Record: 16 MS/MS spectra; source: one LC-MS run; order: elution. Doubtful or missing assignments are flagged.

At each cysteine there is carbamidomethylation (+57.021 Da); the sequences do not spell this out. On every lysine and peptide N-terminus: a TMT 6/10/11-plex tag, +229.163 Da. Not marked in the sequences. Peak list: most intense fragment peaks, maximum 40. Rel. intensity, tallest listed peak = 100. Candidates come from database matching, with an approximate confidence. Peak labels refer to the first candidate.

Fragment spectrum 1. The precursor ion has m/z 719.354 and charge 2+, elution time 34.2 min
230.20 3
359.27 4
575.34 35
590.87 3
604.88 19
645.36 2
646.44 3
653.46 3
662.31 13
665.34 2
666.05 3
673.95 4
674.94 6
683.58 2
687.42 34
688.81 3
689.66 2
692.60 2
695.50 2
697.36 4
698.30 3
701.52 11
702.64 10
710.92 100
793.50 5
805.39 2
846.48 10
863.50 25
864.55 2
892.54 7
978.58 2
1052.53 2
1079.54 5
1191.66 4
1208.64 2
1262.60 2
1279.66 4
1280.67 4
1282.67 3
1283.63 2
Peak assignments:
| m/z | ion |
|---|---|
| 230.20 | y2 |
| 359.27 | b1 |
| 575.34 | b3 |
| 604.88 | b8++ |
| 645.36 | y5 |
| 646.44 | b4 |
| 653.46 | b9++ |
| 793.50 | b5 |
| 846.48 | y7-NH3 |
| 863.50 | y7 |
| 892.54 | b6 |
| 1052.53 | b7 |
| 1079.54 | y9 |
| 1191.66 | b8-NH3 |
| 1208.64 | b8 |
Call: ETDAFVCRPN - very high
Explained intensity: 36%
Precursor neutral mass: 1436.693 Da
Specificity: one end was not made by the enzyme
Order not shown by the fragments: T2-D3

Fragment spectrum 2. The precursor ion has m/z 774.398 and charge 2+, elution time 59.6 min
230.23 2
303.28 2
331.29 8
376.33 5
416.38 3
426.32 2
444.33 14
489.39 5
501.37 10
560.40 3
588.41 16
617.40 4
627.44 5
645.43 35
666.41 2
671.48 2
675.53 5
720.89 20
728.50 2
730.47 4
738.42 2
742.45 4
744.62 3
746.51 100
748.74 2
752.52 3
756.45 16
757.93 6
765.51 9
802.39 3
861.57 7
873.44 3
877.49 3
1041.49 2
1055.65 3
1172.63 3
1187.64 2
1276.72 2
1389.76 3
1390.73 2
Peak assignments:
| m/z | ion |
|---|---|
| 489.39 | b2 |
| 617.40 | b3 |
| 671.48 | y7 |
| 730.47 | b4-H2O |
| 765.51 | precursor-H2O++ |
| 877.49 | b5 |
| 1041.49 | y10-H2O |
| 1276.72 | b10 |
Call: MQQMELASGAPR - high
Explained intensity: 10%
Precursor neutral mass: 1546.781 Da
Order not shown by the fragments: M1-Q2, M4-E5, L6-A10, P11-R12

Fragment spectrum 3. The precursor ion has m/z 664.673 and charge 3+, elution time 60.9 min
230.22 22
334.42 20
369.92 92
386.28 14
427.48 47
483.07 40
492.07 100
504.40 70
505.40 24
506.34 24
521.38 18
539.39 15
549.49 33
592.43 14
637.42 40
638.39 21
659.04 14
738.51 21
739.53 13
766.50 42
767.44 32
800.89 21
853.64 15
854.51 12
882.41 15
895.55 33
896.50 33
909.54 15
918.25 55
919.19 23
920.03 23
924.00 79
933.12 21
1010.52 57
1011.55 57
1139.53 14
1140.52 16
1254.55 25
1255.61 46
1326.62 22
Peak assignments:
| m/z | ion |
|---|---|
| 427.48 | b6++ |
| 492.07 | b7++ |
| 549.49 | b8++ |
| 637.42 | y3 |
| 638.39 | y3 isotope |
| 659.04 | precursor-H2O+++ |
| 766.50 | y4 |
| 895.55 | y5 |
Call: IN(+0.98)HTASENEEFNK - very low or INHTASEN(+0.98)EEFNK - very low
The doubt is over which residue is modified.
Precursor neutral mass: 1990.997 Da

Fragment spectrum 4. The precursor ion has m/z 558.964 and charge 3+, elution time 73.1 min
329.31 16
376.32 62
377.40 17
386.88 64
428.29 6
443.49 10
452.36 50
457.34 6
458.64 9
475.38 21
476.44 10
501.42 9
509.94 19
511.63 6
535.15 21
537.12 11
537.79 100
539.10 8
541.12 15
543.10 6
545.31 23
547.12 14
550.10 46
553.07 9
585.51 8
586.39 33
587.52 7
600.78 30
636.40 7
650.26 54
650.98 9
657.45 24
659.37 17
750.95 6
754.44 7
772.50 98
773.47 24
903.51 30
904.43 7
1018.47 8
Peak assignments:
| m/z | ion |
|---|---|
| 329.31 | y4++ |
| 376.32 | y1 |
| 377.40 | y1 isotope |
| 386.88 | y5++ or b5++ |
| 443.49 | b6-H2O++ or y6-H2O++ |
| 452.36 | y6++ or b6++ |
| 457.34 | y2-H2O |
| 475.38 | y2 |
| 509.94 | b7++ |
| 545.31 | b3 or b8++ |
| 553.07 | precursor-H2O+++ |
| 586.39 | y3 |
| 587.52 | y3 isotope |
| 600.78 | b9++ |
| 650.26 | b10++ |
| 657.45 | y4 |
| 659.37 | b4 |
| 772.50 | y5 |
| 773.47 | y5 isotope |
| 903.51 | y6 or b6 |
| 1018.47 | b7 |
Call: GEENLMDAQ(-17.03)VK - moderate
Precursor neutral mass: 1673.870 Da

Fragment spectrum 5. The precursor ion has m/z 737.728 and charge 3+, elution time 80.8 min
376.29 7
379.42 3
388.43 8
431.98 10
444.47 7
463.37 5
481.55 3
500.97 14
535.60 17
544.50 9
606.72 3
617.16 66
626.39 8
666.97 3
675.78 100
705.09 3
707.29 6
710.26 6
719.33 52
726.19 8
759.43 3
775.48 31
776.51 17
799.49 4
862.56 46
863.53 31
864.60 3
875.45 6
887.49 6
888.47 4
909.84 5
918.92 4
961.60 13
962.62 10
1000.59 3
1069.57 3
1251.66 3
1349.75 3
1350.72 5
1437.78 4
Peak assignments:
| m/z | ion |
|---|---|
| 376.29 | y1 |
| 388.43 | y5++ |
| 431.98 | y6++ |
| 463.37 | y2 |
| 481.55 | y7++ |
| 500.97 | b9++ |
| 535.60 | b10-H2O++ |
| 544.50 | b10++ |
| 617.16 | b11-H2O++ |
| 675.78 | b12++ |
| 719.33 | b13++ |
| 759.43 | b6 |
| 775.48 | y5 |
| 776.51 | y5 isotope |
| 799.49 | b7-NH3 |
| 862.56 | y6 |
| 863.53 | y6 isotope |
| 887.49 | b8 |
| 888.47 | b8 isotope |
| 961.60 | y7 |
| 1000.59 | b9 |
| 1069.57 | b10-H2O |
| 1349.75 | b12 |
Call: SQAN(+0.98)GAGALSYVSPNTSK - moderate or SQ(+0.98)ANGAGALSYVSPNTSK - very low
The doubt is over which residue is modified.
Precursor neutral mass: 2210.162 Da

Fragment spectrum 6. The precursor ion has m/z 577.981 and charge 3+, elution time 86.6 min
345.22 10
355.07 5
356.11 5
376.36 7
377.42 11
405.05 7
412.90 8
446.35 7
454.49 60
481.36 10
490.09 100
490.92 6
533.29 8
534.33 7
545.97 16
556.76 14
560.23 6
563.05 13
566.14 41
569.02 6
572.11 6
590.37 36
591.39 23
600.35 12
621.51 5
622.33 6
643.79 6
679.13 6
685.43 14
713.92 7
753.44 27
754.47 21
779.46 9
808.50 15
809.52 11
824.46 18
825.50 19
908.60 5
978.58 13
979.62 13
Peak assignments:
| m/z | ion |
|---|---|
| 345.22 | y3 |
| 377.42 | y7++ |
| 412.90 | y8++ |
| 446.35 | y4 |
| 454.49 | b6++ |
| 490.09 | b7++ |
| 533.29 | y5 |
| 563.05 | y11++ |
| 590.37 | y6 |
| 753.44 | y7 |
| 808.50 | b5 |
| 824.46 | y8 |
| 978.58 | b7 |
Call: YLTSNVAYGSTGIR via the M+1 peak - moderate or YLTSN(+0.98)VAYGSTGIR - very low
Either deamidation, or the instrument picked a heavier isotope.
Precursor neutral mass: 1730.921 Da (M+1 peak)

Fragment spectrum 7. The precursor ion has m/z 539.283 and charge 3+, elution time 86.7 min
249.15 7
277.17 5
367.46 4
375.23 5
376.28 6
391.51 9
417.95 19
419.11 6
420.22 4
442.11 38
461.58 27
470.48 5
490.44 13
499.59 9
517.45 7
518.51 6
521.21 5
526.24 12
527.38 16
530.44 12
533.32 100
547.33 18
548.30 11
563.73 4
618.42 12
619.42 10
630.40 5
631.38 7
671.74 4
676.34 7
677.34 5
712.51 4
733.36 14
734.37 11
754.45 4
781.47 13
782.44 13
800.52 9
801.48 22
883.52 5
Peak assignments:
| m/z | ion |
|---|---|
| 367.46 | y7++ |
| 375.23 | y3 |
| 417.95 | y8++ |
| 442.11 | b6++ |
| 461.58 | b7-H2O++ |
| 470.48 | b7++ |
| 490.44 | y4 or y9-H2O++ |
| 499.59 | y9++ |
| 533.32 | precursor-H2O+++ |
| 547.33 | y5 |
| 618.42 | b4 |
| 676.34 | y6 |
| 733.36 | y7 |
| 781.47 | b5 |
Call: AGFLYTGEGDTVR via the M+1 peak - very high
Explained intensity: 58%
Precursor neutral mass: 1614.827 Da (M+1 peak)
Order not shown by the fragments: A1-L4, G9-D10, T11-R13

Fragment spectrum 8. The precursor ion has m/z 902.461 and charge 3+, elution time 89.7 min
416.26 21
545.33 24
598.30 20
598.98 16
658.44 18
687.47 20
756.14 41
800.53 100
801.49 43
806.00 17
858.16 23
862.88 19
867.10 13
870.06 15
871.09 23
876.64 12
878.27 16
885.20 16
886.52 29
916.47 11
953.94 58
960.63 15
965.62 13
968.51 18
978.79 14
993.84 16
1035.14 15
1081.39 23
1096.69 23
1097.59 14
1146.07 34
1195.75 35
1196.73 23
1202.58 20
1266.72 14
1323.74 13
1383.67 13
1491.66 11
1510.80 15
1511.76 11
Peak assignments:
| m/z | ion |
|---|---|
| 416.26 | y3 |
| 545.33 | y4 |
| 658.44 | y5 |
| 687.47 | b4 |
| 756.14 | y13++ |
| 800.53 | b5 |
| 801.49 | b5 isotope |
| 886.52 | b15-H2O++ |
| 916.47 | y7 |
| 953.94 | y17++ |
| 968.51 | b7 |
| 1081.39 | b18++ |
| 1096.69 | b8 |
| 1097.59 | b8 isotope |
| 1195.75 | b9 |
| 1196.73 | b9 isotope |
| 1202.58 | b20++ |
| 1323.74 | b10 |
| 1510.80 | y13 |
| 1511.76 | y13 isotope |
Call: QNSQLPAQVQN(-17.03)GPSQEELEIQR - very low or QNSQLPAQVQNGPSQ(-17.03)EELEIQR - very low
The doubt is over which residue is modified.
Precursor neutral mass: 2704.361 Da

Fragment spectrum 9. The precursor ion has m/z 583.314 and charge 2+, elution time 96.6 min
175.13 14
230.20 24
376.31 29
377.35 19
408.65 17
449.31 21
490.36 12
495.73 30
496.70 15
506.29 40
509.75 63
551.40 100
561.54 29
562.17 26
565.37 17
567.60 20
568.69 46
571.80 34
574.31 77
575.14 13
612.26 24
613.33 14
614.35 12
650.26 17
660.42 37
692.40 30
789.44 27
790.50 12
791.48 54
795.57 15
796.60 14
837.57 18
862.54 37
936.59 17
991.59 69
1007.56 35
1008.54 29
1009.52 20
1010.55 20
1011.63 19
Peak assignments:
| m/z | ion |
|---|---|
| 175.13 | y1 |
| 506.29 | b2 |
| 574.31 | precursor-H2O++ |
| 660.42 | y5 |
| 692.40 | b3 |
| 789.44 | y6 |
| 790.50 | y6 isotope |
| 791.48 | b4 |
| 862.54 | b5 |
| 991.59 | b6 |
Call: FEWVAER - very high
Explained intensity: 34%
Precursor neutral mass: 1164.613 Da
Specificity: one end was not made by the enzyme
Order not shown by the fragments: none

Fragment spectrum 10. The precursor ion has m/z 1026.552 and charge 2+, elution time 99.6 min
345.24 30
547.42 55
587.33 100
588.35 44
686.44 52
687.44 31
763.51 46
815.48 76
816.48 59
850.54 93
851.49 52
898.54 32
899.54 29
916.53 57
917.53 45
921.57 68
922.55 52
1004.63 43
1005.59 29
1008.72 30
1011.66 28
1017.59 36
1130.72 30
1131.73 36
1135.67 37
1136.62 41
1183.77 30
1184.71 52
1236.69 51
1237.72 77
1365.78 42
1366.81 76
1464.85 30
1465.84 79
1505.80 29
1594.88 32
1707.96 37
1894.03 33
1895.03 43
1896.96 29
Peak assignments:
| m/z | ion |
|---|---|
| 345.24 | b1 |
| 547.42 | y3 |
| 587.33 | b3 |
| 588.35 | b3 isotope |
| 686.44 | b4 |
| 763.51 | y5 |
| 815.48 | b5 |
| 850.54 | y6 |
| 851.49 | y6 isotope |
| 898.54 | b6-H2O |
| 916.53 | b6 |
| 921.57 | y7 |
| 1011.66 | b7-H2O |
| 1130.72 | b8 |
| 1135.67 | y9 |
| 1183.77 | b9-H2O |
| 1236.69 | y10 |
| 1365.78 | y11 |
| 1464.85 | y12 |
Call: DLEVETLTASSEGNK via the M+1 peak - very high
Explained intensity: 51%
Precursor neutral mass: 2051.089 Da (M+1 peak)
Order not shown by the fragments: L2-E3, L7-T8, S11-E12, G13-K15

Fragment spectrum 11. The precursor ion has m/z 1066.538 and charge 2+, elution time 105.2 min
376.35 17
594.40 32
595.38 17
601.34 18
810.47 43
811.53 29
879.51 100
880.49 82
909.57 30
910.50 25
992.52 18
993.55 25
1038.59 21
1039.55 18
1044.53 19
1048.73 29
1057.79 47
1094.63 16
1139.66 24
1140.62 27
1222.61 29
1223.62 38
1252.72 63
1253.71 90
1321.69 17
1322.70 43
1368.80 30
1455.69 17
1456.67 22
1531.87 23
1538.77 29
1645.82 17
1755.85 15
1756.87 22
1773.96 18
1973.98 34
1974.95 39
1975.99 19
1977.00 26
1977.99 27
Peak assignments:
| m/z | ion |
|---|---|
| 376.35 | y1 |
| 594.40 | y3 |
| 595.38 | y3 isotope |
| 601.34 | b3 |
| 810.47 | y5 |
| 811.53 | y5 isotope |
| 879.51 | b5 |
| 909.57 | y6 |
| 992.52 | b6 |
| 1038.59 | y7 |
| 1139.66 | y8 |
| 1222.61 | b8 |
| 1252.72 | y9 |
| 1321.69 | b9 |
| 1755.85 | b13 |
Call: EQNYDLTEVSESMK via the M+1 peak - very high
Explained intensity: 38%
Precursor neutral mass: 2131.061 Da (M+1 peak)
Order not shown by the fragments: E1-N3, Y4-D5, S10-E11, S12-M13

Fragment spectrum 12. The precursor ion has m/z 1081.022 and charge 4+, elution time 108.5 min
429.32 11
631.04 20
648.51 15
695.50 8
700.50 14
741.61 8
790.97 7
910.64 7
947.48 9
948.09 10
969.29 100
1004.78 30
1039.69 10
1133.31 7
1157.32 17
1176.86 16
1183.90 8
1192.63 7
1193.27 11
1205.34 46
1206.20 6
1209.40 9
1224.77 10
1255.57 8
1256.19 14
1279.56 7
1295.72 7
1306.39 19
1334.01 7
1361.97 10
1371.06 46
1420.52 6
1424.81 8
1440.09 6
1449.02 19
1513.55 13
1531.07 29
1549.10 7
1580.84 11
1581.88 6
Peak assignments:
| m/z | ion |
|---|---|
| 429.32 | b2 |
| 631.04 | y10++ |
| 648.51 | b11++ |
| 695.50 | y5 |
| 700.50 | b5 |
| 741.61 | b13++ |
| 790.97 | b14++ |
| 910.64 | b7 |
| 947.48 | y27+++ |
| 969.29 | y18++ |
| 1004.78 | y19++ |
| 1039.69 | b8 |
| 1133.31 | y21++ |
| 1157.32 | b21++ |
| 1176.86 | y22++ |
| 1183.90 | b22-H2O++ |
| 1192.63 | b22++ |
| 1205.34 | y23++ |
| 1224.77 | b10 |
| 1255.57 | y24++ |
| 1295.72 | b11 |
| 1306.39 | y25++ |
| 1361.97 | y26-H2O++ |
| 1371.06 | y26++ |
| 1420.52 | y27++ |
| 1424.81 | b12 |
| 1449.02 | y28++ |
| 1513.55 | y29++ |
| 1531.07 | b30++ |
| 1549.10 | y30++ |
| 1580.84 | b14 |
| 1581.88 | b14 isotope |
Call: AQPSSPLEGQAEGVETTGSQEAPGGGHSPSPPDQQPIYFR via the M+1 peak - high
Explained intensity: 88%
Precursor neutral mass: 4320.059 Da (M+1 peak)
Order not shown by the fragments: A1-Q2, P3-S5, P6-L7, G9-Q10, Q20-E21, P23-S30, P31-Q35, P36-R40

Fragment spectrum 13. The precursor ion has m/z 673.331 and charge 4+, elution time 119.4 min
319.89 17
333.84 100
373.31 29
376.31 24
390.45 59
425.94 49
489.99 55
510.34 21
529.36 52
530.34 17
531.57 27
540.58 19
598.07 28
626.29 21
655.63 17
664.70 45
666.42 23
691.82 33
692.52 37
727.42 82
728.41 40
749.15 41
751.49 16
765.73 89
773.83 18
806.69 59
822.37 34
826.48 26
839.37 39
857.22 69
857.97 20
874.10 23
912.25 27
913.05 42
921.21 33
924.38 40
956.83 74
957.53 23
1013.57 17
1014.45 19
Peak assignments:
| m/z | ion |
|---|---|
| 333.84 | b4++ |
| 373.31 | y3 |
| 390.45 | b5++ |
| 425.94 | b6++ |
| 489.99 | b7++ |
| 510.34 | y4 |
| 529.36 | b3 |
| 530.34 | b3 isotope |
| 540.58 | b8++ |
| 598.07 | b9++ |
| 626.29 | b10++ |
| 666.42 | b4 |
| 691.82 | b11++ |
| 727.42 | y6 |
| 728.41 | y6 isotope |
| 749.15 | y13++ |
| 751.49 | a5 |
| 765.73 | b12++ |
| 773.83 | b19+++ |
| 806.69 | y14++ |
| 826.48 | y7 |
| 839.37 | b13++ |
| 857.22 | y15++ |
| 921.21 | y16++ |
| 956.83 | y17++ |
| 1014.45 | y9 |
Call: DALHLAQTN(+0.98)GMFFSTVGCHPTR - high
Explained intensity: 74%
Precursor neutral mass: 2689.295 Da
Order not shown by the fragments: D1-L3, S14-T15, G17-C18, P20-R22

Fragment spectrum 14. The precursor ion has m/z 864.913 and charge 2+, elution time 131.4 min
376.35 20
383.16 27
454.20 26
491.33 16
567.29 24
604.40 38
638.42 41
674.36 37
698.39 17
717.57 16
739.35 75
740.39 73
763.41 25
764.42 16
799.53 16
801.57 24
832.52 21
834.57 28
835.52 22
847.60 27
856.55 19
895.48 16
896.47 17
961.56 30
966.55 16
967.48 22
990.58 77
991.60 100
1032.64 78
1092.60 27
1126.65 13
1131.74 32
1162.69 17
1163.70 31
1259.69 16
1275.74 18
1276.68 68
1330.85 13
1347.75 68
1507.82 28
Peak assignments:
| m/z | ion |
|---|---|
| 376.35 | a2 |
| 383.16 | y3 |
| 454.20 | y4 |
| 567.29 | y5 |
| 638.42 | y6 |
| 739.35 | y7 |
| 763.41 | b5 |
| 764.42 | b5 isotope |
| 834.57 | b6 |
| 895.48 | y9 |
| 966.55 | y10 |
| 990.58 | b8 |
| 1162.69 | b10 |
| 1275.74 | b11 |
Call: SSMEVAGVTALACGM(+15.99) - very high
Explained intensity: 33%
Precursor neutral mass: 1727.811 Da
Specificity: one end was not made by the enzyme
Order not shown by the fragments: S1-V5, G7-V8, C13-M15

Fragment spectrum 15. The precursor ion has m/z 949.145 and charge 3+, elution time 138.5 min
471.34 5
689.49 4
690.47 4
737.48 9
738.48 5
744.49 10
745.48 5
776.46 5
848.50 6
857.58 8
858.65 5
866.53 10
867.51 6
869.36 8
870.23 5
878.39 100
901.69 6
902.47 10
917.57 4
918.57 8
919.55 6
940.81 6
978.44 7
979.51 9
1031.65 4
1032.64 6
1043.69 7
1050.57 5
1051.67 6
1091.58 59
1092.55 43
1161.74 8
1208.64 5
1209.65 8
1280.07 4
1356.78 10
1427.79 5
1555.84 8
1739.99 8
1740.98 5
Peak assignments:
| m/z | ion |
|---|---|
| 744.49 | y6 |
| 745.48 | y6 isotope |
| 857.58 | y7 |
| 858.65 | y7 isotope |
| 866.53 | b13++ |
| 878.39 | y16++ |
| 978.44 | b6 |
| 1043.69 | y9 |
| 1051.67 | b17++ |
| 1091.58 | b7 |
| 1092.55 | b7 isotope |
| 1427.79 | b10-H2O |
Call: NFDENEIPQEN(+0.98)GNASVISQQIIR - low or NFDENEIPQENGN(+0.98)ASVISQQIIR - very low
The doubt is over which residue is modified.
Precursor neutral mass: 2844.413 Da

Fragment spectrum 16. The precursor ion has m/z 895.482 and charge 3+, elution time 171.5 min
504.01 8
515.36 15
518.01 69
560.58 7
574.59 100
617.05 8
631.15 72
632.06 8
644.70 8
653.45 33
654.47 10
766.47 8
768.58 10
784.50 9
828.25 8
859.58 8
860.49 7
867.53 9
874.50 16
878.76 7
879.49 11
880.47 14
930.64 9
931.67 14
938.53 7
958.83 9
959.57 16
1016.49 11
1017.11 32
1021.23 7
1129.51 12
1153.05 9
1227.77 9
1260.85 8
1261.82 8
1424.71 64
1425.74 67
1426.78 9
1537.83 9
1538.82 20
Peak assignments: none
Call: unknown
Precursor neutral mass: 2683.424 Da

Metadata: Organism of origin: Homo sapiens. Experimental condition: run type: fraction series; strain: Jurkat; material: cells; health: T-cell acute lymphoblastic leukemia cell line; time: 4 hours; tmt channels: vehicle (DMSO) x3, ALV1 1 µM, ALV2 1 µM; fraction: 22. Digestion: trypsin. Fragmentation was carried out by CID, with Orbitrap Fusion Lumos as the instrument. Low-resolution MS/MS; allow 0.5 m/z on fragment masses.